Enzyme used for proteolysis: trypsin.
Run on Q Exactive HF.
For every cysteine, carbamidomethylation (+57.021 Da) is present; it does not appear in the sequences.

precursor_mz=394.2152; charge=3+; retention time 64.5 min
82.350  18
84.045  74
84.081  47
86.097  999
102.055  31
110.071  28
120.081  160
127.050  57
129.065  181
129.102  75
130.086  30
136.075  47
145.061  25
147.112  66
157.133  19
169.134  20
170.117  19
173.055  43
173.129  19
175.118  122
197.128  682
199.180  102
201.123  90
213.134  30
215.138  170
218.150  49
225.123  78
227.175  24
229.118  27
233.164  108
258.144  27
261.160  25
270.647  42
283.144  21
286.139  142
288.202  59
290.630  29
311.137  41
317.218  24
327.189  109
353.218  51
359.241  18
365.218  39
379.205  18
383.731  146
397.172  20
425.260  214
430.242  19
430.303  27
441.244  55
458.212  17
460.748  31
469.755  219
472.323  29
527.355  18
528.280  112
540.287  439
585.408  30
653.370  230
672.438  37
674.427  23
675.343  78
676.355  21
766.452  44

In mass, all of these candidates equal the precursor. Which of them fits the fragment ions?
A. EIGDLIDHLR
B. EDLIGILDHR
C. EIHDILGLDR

Which one? A, EIGDLIDHLR. The counts of b and y ions that match are 12 for A, 5 for B and 2 for C.

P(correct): 0.99
Peaks accounted for: 86.097 [immonium L/I]; 540.287 [y4+]; 653.370 [y5+]; 469.755 [y8++]; 425.260 [y3+]; 215.138 [a2+]; 383.731 [y6++]; 286.139 [internal-IGD]; 175.118 [y1+]; 327.189 [y5++]; 199.180 [internal-LI-CO]; 201.123 [internal-DL-CO]; 225.123 [b2-H2O+]; 84.045 [immonium E-H2O]; 288.202 [y2+]; 441.244 [y7++]; 766.452 [y6+]; 173.055 [internal-GD]; 270.647 [y4++]; 102.055 [a1+]; 460.748 [y8-H2O++]; 213.134 [y3++]; 110.071 [immonium H]; 229.118 [internal-DL]; 145.061 [internal-GD-CO]; 227.175 [internal-LI]; 397.172 [b4-H2O+]